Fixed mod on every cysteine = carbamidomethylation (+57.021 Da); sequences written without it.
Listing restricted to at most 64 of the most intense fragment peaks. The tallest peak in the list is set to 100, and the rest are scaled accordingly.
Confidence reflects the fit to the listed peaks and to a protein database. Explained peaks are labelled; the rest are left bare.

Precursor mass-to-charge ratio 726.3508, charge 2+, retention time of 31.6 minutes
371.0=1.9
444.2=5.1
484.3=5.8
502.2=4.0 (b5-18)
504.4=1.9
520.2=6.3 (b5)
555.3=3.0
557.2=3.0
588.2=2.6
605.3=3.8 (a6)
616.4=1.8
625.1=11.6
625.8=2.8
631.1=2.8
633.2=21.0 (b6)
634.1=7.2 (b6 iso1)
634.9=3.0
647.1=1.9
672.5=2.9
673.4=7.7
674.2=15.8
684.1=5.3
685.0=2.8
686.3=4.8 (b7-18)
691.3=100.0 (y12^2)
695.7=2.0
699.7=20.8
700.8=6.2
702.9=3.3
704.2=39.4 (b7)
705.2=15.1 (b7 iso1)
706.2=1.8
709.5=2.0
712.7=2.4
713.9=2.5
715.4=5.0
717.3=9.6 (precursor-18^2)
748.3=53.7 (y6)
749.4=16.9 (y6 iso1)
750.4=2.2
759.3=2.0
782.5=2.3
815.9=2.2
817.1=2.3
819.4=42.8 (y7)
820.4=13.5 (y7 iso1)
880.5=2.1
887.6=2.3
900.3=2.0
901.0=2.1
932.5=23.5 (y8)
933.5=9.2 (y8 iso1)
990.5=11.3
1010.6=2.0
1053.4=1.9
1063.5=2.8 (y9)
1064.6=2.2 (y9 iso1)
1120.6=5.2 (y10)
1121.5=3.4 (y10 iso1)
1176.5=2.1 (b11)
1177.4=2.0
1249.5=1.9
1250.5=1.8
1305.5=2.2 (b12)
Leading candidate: AMEGMLAPEFVEK, 99%
Mods: none
Chemical formula: C64H102N14O20S2
Precursor error: +2.4 ppm
Intensity explained: 70%
Bond coverage: 8 of 12
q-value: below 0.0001

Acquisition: The sample comes from Eubacterium limosum. Recorded for this sample: strain: ATCC 8486; genome: CP019962.1; material: cells; treatment: gamma-butyrobetaine as growth substrate; dose: 50 mM; medium: defined anaerobic low salt medium. Enzyme used for proteolysis: trypsin. Measured on Orbitrap Fusion. The fragment scans are low resolution (about ±0.5 m/z).